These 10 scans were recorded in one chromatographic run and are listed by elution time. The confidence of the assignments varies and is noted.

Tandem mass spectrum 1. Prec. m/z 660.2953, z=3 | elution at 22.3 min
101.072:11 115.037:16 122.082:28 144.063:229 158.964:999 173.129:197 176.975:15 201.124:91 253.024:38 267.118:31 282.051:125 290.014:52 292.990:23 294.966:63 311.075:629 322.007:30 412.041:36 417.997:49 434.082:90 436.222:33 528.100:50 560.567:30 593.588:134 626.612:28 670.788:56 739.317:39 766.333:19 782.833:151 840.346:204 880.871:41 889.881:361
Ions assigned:
- 101.072: imm Q
- 173.129: a2
- 201.124: b2
- 267.118: y5-18^2+
- 560.567: y15^3+
- 593.588: y16^3+
- 626.612: y17^3+
- 670.788: y12^2+
- 739.317: y13^2+
- 766.333: y7
- 782.833: y14^2+
- 840.346: y15^2+
- 880.871: y16-18^2+
- 889.881: y16^2+
Peptide: TVVDSHSSRQ(+0.98)DQSDSSSR
Assignment confidence: 0.80

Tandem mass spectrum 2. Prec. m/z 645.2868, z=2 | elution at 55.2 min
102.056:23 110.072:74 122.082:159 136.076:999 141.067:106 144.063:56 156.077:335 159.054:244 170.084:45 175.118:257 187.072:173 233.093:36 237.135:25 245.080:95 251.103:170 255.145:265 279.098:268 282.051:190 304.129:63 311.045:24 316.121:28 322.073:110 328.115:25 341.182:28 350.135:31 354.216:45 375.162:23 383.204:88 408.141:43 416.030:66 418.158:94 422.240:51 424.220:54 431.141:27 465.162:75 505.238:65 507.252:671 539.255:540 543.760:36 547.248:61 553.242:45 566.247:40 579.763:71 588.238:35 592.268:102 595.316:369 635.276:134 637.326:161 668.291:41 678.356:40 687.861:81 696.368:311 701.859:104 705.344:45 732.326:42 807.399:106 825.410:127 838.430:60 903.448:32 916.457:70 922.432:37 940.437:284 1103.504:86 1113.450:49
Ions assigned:
- 102.056: imm E
- 110.072: imm H
- 136.076: imm Y
- 156.077: y1
- 187.072: b2
- 237.135: y2-18
- 251.103: internal DY-28
- 255.145: y2
- 279.098: internal DY
- 341.182: internal GPSV
- 350.135: b3
- 354.216: y3
- 408.141: internal YDE
- 465.162: b4
- 595.316: y6
- 678.356: y7-18
- 696.368: y7
- 807.399: y8-18
- 825.410: y8
- 922.432: y9-18
- 940.437: y9
- 1103.504: y10
Peptide: ADYDETGPSVVH
Assignment confidence: 0.99
Modified residues: none
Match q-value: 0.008

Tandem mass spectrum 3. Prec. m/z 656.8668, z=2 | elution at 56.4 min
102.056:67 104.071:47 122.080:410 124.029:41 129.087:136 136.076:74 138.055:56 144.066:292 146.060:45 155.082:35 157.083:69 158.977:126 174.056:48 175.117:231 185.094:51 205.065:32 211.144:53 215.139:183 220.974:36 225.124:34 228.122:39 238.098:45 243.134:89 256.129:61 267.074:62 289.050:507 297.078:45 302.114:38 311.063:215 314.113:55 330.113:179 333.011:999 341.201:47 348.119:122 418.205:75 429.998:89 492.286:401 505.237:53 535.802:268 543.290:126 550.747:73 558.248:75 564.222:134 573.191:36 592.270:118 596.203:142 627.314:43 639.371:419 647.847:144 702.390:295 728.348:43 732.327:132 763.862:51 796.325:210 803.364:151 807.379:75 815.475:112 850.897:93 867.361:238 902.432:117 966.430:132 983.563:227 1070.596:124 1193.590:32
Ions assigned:
- 102.056: a1
- 175.117: y1
- 215.139: a2
- 225.124: b2-18
- 243.134: b2
- 256.129: internal SPA
- 418.205: y3
- 492.286: y9^2+
- 535.802: y10^2+
- 702.390: y6
- 815.475: y7
- 983.563: y9
- 1070.596: y10
Peptide: Q(+0.98)ISPAIGKVQDR
Assignment confidence: 0.90
Modified residues: deamidation on Q1

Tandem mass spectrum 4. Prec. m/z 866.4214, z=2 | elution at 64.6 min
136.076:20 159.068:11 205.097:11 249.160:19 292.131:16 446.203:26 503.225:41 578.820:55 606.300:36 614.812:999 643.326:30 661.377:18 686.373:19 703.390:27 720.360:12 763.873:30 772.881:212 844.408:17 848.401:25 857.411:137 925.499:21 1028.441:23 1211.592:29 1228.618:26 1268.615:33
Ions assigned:
- 136.076: imm Y
- 205.097: y1
- 249.160: a2
- 292.131: y2
- 446.203: y4
- 503.225: y5
- 606.300: b11-17^2+
- 614.812: b11^2+
- 643.326: b12^2+
- 686.373: b5-17
- 720.360: b14^2+
- 763.873: b15^2+
- 857.411: p-17^2+
- 925.499: b8-17
- 1028.441: y11
- 1211.592: b11-17
- 1228.618: b11
- 1268.615: b12-17
Peptide: YLNRRPAAGNDGPGSW isolated at M+1
Assignment confidence: 0.90
Modified residues: none
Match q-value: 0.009
Protein match: SWI/SNF complex component SNF12 homolog (At5g14170, Q9FMT4)
Organism: Arabidopsis thaliana

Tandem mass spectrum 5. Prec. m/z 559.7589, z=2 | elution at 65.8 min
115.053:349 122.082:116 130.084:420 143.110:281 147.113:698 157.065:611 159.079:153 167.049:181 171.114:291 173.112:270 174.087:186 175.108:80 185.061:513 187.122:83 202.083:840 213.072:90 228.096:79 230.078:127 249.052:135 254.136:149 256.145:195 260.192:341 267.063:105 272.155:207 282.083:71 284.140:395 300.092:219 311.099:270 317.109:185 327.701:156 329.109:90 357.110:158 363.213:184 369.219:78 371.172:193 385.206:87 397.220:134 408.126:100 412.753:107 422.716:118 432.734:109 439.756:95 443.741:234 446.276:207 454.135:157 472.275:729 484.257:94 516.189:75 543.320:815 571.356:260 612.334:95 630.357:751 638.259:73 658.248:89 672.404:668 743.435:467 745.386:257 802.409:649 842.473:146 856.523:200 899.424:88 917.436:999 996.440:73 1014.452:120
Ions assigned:
- 147.113: y1
- 174.087: a2
- 202.083: b2
- 317.109: b3
- 371.172: internal SPW
- 397.220: internal PWI
- 446.276: y3
- 484.257: internal SPWI
- 630.357: y5
- 745.386: y6
- 802.409: y7
- 899.424: y8-18
- 917.436: y8
- 1014.452: y9-17
Peptide: SNDGDSPWIK
Assignment confidence: 0.99
Modified residues: none
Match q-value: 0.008

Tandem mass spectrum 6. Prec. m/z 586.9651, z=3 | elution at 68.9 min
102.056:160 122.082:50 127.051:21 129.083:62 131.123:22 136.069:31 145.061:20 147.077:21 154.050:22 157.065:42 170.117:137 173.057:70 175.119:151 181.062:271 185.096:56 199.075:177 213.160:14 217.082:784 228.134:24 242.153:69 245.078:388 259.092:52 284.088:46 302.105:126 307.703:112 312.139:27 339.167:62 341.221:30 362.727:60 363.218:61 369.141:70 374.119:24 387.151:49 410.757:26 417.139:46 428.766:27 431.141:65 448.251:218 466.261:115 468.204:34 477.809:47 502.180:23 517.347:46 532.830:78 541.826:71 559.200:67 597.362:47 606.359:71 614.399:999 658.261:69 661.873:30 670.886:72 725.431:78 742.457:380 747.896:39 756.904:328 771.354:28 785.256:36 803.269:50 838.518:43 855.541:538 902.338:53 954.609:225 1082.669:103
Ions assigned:
- 102.056: imm E
- 145.061: internal GD-28
- 173.057: internal GD
- 175.119: y1
- 213.160: internal VL
- 217.082: a2
- 228.134: internal QV
- 245.078: b2
- 259.092: internal EE
- 284.088: b3-18
- 307.703: y5^2+
- 341.221: internal QVL
- 362.727: y6-18^2+
- 363.218: y6-17^2+
- 369.141: internal EEQ-18
- 374.119: internal DEE
- 387.151: internal EEQ
- 431.141: internal EGDE
- 477.809: y8^2+
- 502.180: internal DEEQ
- 517.347: y4
- 532.830: y9-18^2+
- 606.359: y10^2+
- 614.399: y5
- 661.873: y11-18^2+
- 670.886: y11^2+
- 725.431: y6-17
- 742.457: y6
- 747.896: y13-18^2+
- 756.904: y13^2+
- 785.256: b7-18
- 803.269: b7
- 838.518: y7-17
- 855.541: y7
- 902.338: b8
- 954.609: y8
- 1082.669: y9
Peptide: DEGDEEQVLQPTIKR isolated at M+2
Assignment confidence: 0.99
Modified residues: none

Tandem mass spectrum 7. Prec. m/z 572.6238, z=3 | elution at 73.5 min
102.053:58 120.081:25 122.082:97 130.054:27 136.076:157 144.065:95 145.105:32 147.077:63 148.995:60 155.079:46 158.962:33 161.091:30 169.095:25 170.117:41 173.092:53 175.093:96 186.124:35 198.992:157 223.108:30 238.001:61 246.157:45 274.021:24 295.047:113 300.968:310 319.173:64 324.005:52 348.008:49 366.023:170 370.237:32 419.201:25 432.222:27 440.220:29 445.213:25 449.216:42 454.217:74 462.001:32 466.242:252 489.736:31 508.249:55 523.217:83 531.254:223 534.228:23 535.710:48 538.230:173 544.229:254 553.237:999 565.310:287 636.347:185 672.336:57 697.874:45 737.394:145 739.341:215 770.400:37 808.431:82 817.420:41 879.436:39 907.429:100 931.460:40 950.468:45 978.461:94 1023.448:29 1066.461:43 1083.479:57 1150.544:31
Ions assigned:
- 120.081: imm F
- 136.076: imm Y
- 161.091: a2
- 319.173: y3
- 432.222: b4
- 445.213: b9-18^2+
- 449.216: y4-17
- 454.217: b9^2+
- 466.242: y4
- 489.736: b10^2+
- 531.254: b11-18^2+
- 565.310: y5
- 636.347: y6
- 737.394: y7
- 739.341: b7
- 808.431: y8
- 879.436: a9
- 907.429: b9
- 950.468: a10
- 978.461: b10
- 1150.544: b12
Peptide: TSSRYSGPAATAVFSGR isolated at M+1
Assignment confidence: 0.99
Modified residues: none
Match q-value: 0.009

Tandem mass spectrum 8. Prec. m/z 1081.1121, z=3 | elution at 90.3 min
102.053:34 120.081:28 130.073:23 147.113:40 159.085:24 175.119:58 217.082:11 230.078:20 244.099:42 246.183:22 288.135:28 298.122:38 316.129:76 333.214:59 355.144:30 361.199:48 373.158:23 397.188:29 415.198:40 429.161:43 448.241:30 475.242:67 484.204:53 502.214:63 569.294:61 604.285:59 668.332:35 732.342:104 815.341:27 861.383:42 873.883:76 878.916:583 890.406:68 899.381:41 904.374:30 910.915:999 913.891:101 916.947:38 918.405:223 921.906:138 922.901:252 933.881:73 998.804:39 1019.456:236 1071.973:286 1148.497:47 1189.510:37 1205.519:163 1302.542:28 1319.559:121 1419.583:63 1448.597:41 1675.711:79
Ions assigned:
- 102.053: a1
- 120.081: imm F
- 175.119: y1
- 217.082: a2
- 361.199: y2
- 429.161: internal PSED
- 475.242: y3
- 484.204: b4-18
- 502.214: b4
- 604.285: y4
- 732.342: y5
- 815.341: b7
- 861.383: y6
- 918.405: y7
- 1019.456: y8
- 1148.497: y9
- 1205.519: y10
- 1302.542: y11-17
- 1319.559: y11
- 1419.583: b12
- 1448.597: y12
Peptide: EDKEPSEDFLNDEENENGETGEQENWR isolated at M+2
Assignment confidence: 0.98
Modified residues: none

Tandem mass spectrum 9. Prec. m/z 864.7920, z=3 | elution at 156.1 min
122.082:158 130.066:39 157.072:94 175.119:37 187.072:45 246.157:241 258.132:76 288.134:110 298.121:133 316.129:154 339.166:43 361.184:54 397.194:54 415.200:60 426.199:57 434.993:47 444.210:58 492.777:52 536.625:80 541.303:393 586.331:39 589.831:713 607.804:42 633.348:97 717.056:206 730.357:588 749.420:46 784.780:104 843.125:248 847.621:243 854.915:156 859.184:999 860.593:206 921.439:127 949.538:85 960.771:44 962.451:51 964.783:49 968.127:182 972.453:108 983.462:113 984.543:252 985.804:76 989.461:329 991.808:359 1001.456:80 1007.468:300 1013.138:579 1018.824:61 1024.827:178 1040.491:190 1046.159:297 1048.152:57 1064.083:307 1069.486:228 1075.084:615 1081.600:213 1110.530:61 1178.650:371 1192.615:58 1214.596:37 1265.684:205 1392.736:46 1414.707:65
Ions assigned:
- 175.119: y1
- 187.072: b2
- 258.132: y4-17^2+
- 426.199: b5-18
- 444.210: b5
- 492.777: y8^2+
- 541.303: y9^2+
- 589.831: y10^2+
- 633.348: y11^2+
- 984.543: y8
- 1075.084: y19^2+
- 1081.600: y9
- 1178.650: y10
- 1214.596: b12
- 1265.684: y11
- 1414.707: b14
Peptide: GEGSLPPELLQAISPPPLELQTQR + a sodium ion in place of a proton (+21.982 Da) (site open)
Assignment confidence: 0.40

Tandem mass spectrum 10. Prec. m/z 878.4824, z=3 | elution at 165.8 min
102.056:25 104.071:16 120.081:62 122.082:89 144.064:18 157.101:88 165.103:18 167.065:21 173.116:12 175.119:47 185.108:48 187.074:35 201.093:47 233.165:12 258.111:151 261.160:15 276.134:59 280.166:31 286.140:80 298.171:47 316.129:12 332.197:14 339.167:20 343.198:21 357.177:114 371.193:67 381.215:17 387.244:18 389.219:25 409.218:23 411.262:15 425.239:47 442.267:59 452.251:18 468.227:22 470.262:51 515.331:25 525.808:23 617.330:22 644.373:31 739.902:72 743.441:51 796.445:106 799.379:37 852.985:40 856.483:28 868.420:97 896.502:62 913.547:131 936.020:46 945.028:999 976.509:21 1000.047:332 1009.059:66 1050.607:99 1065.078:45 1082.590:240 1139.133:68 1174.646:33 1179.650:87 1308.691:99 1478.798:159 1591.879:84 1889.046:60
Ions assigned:
- 102.056: imm E
- 120.081: imm F
- 175.119: y1
- 187.074: internal GE
- 233.165: internal LF-28
- 258.111: internal EQ
- 261.160: internal LF
- 276.134: internal FQ
- 286.140: b3
- 332.197: internal ALF
- 339.167: b4-18
- 357.177: b4
- 371.193: internal EQL
- 389.219: internal LFQ
- 411.262: internal PSIL
- 442.267: a5
- 452.251: b5-18
- 470.262: b5
- 515.331: y4
- 525.808: y9^2+
- 617.330: b6
- 644.373: y5
- 739.902: y13^2+
- 743.441: y6
- 796.445: y14^2+
- 852.985: y15^2+
- 896.502: y16^2+
- 913.547: y8
- 936.020: y17-18^2+
- 945.028: y17^2+
- 1000.047: y18-18^2+
- 1009.059: y18^2+
- 1050.607: y9
- 1082.590: y19^2+
- 1139.133: y20^2+
- 1174.646: y21^2+
- 1179.650: y10
- 1308.691: y11
- 1478.798: y13
- 1591.879: y14
- 1889.046: y17
Peptide: VGEALFQPSILGLEEHGIVEQLVR
Assignment confidence: 0.99
Modified residues: none
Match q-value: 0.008

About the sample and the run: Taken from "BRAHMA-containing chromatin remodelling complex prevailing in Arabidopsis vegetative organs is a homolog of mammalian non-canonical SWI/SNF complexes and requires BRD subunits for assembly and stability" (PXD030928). Species of origin: Arabidopsis thaliana. Sample conditions: strain: Col-0; extract: GFP-Trap immunoprecipitate, on-bead tryptic digest. Peptides were generated by digestion with trypsin. The mass spectrometer was Orbitrap Exploris 480.